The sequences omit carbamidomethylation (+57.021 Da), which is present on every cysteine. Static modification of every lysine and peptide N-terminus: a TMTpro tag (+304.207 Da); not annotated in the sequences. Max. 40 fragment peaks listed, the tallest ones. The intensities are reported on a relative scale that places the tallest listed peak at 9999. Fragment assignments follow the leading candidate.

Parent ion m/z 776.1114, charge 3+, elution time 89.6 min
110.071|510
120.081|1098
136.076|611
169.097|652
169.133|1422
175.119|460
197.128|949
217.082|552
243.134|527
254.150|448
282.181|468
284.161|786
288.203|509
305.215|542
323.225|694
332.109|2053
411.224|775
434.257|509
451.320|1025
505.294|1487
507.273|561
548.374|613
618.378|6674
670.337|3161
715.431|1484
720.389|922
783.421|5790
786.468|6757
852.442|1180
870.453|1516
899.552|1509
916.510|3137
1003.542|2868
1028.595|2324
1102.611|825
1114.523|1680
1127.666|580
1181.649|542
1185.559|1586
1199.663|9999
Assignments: 175.119 y1 | 288.203 y2 | 720.389 y6 | 916.510 y8 | 1003.542 y9 | 1102.611 y10 | 1199.663 y11 | 434.257 b1 | 505.294 b2 | 618.378 b3 | 715.431 b4 | 786.468 b5 | 899.552 b6 | 1028.595 b7 | 1127.666 b8 | 1181.649 y11-H2O | 169.097 internal-PA | 169.133 internal-VP-CO | 197.128 internal-VP | 243.134 internal-LE | 282.181 internal-ALP | 284.161 internal-PVS | 411.224 internal-PALE | 305.215 tag ion
Top candidate: EALPALEVPVSPVTTTEIR
ID confidence: secure, 99%
Mods: only the fixed ones | Molecular formula: C98[13C]7H177N23[15N]2O33 | Cleavages seen: 14 of 18 | Source protein: Twinkle mtDNA helicase (Twnk, A0ABK0LFN5) | Residues: 43-61 | Taxon: Rattus norvegicus | Measured neutral mass: 2325.312 Da | Order not fixed by the main ion series: P12-V13, T14-E17

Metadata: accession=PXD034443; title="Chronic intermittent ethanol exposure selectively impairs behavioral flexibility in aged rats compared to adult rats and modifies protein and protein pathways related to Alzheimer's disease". The sample comes from Rattus norvegicus. Recorded for this sample: material: hippocampus; time: aged (70 weeks old at start); tmt mix: ethanol gavage and water gavage rats; fraction: 23. The peptides result from digestion with trypsin. Spectra from Q Exactive HF.